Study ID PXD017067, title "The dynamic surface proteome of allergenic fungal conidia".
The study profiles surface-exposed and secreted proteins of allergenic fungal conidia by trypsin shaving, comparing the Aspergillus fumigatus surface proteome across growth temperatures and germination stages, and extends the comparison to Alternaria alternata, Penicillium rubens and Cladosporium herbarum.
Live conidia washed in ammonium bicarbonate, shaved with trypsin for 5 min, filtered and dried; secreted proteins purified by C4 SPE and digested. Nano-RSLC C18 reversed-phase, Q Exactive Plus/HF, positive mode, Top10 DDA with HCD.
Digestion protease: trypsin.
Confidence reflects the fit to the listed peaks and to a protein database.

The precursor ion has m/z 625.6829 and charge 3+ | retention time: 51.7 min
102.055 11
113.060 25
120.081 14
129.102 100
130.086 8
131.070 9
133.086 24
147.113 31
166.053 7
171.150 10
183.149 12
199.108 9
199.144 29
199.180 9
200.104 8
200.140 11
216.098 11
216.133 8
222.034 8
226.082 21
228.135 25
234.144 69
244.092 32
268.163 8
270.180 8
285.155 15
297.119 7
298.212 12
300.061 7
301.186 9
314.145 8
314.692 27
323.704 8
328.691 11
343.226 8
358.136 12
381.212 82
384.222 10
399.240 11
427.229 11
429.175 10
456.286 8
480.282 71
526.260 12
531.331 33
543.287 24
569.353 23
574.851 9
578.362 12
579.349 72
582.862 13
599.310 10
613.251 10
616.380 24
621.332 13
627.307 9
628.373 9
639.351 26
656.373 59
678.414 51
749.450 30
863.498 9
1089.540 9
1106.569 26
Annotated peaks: 102.055 is E immonium | 120.081 is F immonium | 129.102 is y1-18 | 130.086 is y1-17 | 147.113 is y1 | 171.150 is int. VV-28 | 199.144 is int. VV | 200.104 is int. AQ | 200.140 is int. KA | 216.098 is int. NE-28 | 216.133 is y2-18 | 226.082 is int. NE-18 | 228.135 is int. NL | 234.144 is y2 | 244.092 is int. NE | 270.180 is int. AVV | 285.155 is int. NAV | 298.212 is int. VVV | 301.186 is b3 | 314.145 is int. AQN | 328.691 is b6^2 | 358.136 is int. NEN | 381.212 is y3 | 384.222 is int. NAVV | 427.229 is int. AQNL | 429.175 is int. NENA | 480.282 is y4 | 526.260 is b5-17 | 543.287 is b5 | 579.349 is y5 | 599.310 is b11^2 | 628.373 is a6 | 639.351 is b6-17 | 656.373 is b6 | 678.414 is y6 | 749.450 is y7 | 863.498 is y8 | 1089.540 is y10-17 | 1106.569 is y10
ID: TKAQNLINENAVVVFSK (99%)
Modified residues: none | Formula: C83H139N23O26 | Calculated monoisotopic mass: 1874.0262 Da | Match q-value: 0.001 | Protein: Glutaredoxin Grx1, putative (AFUA_1G06100, Q4WJG1) | Location: 6-22 | Precursor neutral mass: 1874.027 Da | Residues whose order the peaks leave open: T1-A3, Q4-N5, N8-E9